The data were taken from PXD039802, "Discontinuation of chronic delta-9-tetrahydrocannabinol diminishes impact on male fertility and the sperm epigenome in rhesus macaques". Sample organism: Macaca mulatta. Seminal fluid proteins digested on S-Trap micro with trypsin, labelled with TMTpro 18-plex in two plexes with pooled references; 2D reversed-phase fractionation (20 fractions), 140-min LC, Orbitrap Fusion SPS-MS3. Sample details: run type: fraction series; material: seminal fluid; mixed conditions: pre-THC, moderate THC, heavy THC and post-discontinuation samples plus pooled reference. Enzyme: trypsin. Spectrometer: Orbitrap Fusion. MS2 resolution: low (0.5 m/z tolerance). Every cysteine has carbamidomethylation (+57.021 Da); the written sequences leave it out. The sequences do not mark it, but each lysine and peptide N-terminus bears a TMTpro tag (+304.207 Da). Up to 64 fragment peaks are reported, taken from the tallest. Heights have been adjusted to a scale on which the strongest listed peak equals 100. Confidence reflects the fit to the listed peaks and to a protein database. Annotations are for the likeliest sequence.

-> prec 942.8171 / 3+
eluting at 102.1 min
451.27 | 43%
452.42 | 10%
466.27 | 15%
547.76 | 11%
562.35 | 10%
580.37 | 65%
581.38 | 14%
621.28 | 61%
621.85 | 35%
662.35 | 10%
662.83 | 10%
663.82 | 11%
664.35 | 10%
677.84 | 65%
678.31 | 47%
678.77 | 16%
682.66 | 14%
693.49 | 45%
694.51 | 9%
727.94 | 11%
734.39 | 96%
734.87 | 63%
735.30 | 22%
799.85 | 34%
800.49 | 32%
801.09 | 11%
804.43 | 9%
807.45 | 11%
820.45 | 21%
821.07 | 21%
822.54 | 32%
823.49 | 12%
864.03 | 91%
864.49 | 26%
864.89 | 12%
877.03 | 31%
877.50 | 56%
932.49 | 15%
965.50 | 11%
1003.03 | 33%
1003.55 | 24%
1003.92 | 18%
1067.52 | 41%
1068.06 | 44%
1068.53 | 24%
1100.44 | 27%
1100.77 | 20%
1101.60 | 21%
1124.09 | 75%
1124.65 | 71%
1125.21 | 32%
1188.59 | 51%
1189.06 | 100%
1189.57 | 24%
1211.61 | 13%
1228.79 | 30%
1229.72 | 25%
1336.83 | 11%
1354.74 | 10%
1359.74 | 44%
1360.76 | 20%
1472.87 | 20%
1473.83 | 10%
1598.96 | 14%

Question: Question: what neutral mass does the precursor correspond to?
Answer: 2825.429 Da, found by subtracting 1.00728 from the m/z and multiplying the difference by 3.

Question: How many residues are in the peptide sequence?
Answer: Residue count: 17.

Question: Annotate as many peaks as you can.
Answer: 451.27 -> y1+, 580.37 -> y2+, 693.49 -> y3+, 822.54 -> y4+, 1228.79 -> y7+, 1359.74 -> y8+, 1472.87 -> y9+, 466.27 -> b5++, 547.76 -> b6++, 621.28 -> b7++, 1354.74 -> b8+, 677.84 -> b8++, 734.39 -> b9++, 1598.96 -> b10+, 799.85 -> b10++, 864.03 -> b11++, 1003.03 -> b13++, 1067.52 -> b14++, 1124.09 -> b15++, 1189.06 -> b16++, 562.35 -> y2-H2O+, 804.43 -> y4-H2O+, 1211.61 -> y7-NH3+, 727.94 -> y9-H2O++, 452.42 -> y1+ M+1, 581.38 -> y2+ M+1, 694.51 -> y3+ M+1, 823.49 -> y4+ M+1, 1229.72 -> y7+ M+1, 1360.76 -> y8+ M+1, 1473.83 -> y9+ M+1

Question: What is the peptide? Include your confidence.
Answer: CVTEHYFLLMQYDELEK
Probability: 99%
Alternatives: none in contention